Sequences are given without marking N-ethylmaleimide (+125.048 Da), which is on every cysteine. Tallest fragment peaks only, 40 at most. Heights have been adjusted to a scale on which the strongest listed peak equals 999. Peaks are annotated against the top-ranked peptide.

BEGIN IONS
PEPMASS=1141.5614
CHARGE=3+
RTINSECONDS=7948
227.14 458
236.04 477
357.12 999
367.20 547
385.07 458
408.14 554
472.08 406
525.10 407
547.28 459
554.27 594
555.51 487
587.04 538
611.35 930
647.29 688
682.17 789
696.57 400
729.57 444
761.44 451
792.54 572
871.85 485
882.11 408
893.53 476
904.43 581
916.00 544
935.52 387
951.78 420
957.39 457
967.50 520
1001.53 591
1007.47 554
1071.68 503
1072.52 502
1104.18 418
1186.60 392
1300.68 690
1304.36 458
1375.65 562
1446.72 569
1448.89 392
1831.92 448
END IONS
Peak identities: 554.27 (y4); 611.35 (y5 +G); 682.17 (y6 +A); 957.39 (y8 +FQ); 1071.68 (y9 +N); 1446.72 (y12 +FDL); 916.00 (y16++); 951.78 (y17++ +A); 357.12 (b3 +LEN); 1001.53 (b8)
Likeliest peptide: LENIWDETPLYFAPSSLFDLNFQAGFLM(ox)K [90%]
Calculated mass: 3421.6581 Da | Matched intensity: 30% | Bond coverage: 10 of 28 | Source protein: NAD(P)H dehydrogenase [quinone] 1 (NQO1, P15559) | Protein positions: 212-240 | Species: Homo sapiens | Measured neutral mass: 3421.662 Da

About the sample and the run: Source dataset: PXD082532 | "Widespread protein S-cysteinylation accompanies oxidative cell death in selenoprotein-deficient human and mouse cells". Organisms in this study: Homo sapiens and Mus musculus. Sample conditions: extract: in-gel tryptic digest. The digestion used trypsin. The instrument in this experiment was Orbitrap Fusion Lumos; ions were fragmented by HCD. Expect fragment mass errors of up to 0.5 m/z.